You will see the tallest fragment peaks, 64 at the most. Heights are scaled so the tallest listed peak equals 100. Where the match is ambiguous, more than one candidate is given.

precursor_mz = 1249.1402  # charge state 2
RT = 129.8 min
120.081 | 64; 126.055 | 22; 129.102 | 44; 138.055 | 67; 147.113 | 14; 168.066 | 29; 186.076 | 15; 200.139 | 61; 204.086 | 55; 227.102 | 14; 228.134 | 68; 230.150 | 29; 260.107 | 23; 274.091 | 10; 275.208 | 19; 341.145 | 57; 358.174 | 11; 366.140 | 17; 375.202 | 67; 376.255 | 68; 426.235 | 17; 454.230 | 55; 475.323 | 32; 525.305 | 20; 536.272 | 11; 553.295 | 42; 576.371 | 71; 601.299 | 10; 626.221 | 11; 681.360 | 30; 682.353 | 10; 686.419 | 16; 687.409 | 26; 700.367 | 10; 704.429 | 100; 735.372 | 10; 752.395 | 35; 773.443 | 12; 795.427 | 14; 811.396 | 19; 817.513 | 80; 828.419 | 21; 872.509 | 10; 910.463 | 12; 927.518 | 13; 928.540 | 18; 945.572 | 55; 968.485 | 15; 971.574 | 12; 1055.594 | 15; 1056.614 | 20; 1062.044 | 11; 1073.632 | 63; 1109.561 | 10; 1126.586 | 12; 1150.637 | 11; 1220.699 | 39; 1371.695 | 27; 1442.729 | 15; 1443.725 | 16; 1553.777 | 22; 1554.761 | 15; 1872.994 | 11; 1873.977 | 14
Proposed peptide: NLFPENLVQAC(triox)FQQIQTVTKK
Reliability: 90%
Error: -1.0 ppm; Explained intensity: 71%; Bond coverage: 16 of 20; Protein's organism: Mus musculus
Peak assignments: 120.081 is F immonium, 129.102 is y1-H2O, 147.113 is y1, 200.139 is a2, 227.102 is internal PE, 228.134 is b2, 230.150 is internal TK, 275.208 is y2, 341.145 is internal PEN, 358.174 is b3-NH3, 375.202 is b3, 376.255 is y3, 454.230 is internal PENL, 475.323 is y4, 553.295 is internal PENLV, 576.371 is y5, 601.299 is b5, 681.360 is internal PENLVQ, 686.419 is y6-H2O, 687.409 is y6-NH3, 704.429 is y6, 811.396 is b7-NH3, 817.513 is y7, 828.419 is b7, 910.463 is b8-NH3, 928.540 is y8-NH3, 945.572 is y8, 1056.614 is y9-NH3, 1062.044 is y18^2, 1073.632 is y9, 1109.561 is b10-NH3, 1126.586 is b10, 1220.699 is y10, 1371.695 is y11, 1442.729 is y12, 1443.725 is y12 iso1

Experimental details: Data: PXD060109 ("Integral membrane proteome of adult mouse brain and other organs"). The sample was taken from Mus musculus. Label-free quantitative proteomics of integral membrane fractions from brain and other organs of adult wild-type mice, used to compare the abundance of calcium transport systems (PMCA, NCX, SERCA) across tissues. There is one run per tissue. Enzyme: trypsin.